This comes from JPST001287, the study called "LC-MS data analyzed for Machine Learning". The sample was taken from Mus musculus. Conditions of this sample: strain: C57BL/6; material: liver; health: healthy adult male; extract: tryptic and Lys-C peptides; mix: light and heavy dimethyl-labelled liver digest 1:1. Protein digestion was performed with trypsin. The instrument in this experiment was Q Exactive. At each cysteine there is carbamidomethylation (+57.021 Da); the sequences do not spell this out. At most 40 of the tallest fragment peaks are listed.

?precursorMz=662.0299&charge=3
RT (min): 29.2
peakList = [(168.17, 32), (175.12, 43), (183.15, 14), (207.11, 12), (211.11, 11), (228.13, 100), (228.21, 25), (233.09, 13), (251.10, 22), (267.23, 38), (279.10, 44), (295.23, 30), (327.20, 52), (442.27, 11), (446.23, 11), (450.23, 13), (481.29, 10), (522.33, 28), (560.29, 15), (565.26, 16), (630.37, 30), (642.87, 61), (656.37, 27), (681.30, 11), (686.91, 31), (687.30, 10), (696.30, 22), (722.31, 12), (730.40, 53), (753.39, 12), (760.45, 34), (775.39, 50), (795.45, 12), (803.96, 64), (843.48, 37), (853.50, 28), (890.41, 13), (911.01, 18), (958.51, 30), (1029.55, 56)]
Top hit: YDVSFITDEVK(+28.03)K(+28.03)TLNR
Certainty: 0.80
Alternatives: -
Ion assignments: {"175.12": "y1", "522.33": "y8 2+", "630.37": "y10 2+", "686.91": "y11 2+", "760.45": "y12 2+", "803.96": "y13 2+", "853.50": "y14 2+", "911.01": "y15 2+", "279.10": "b2", "795.45": "y13-NH3 2+", "251.10": "a2"}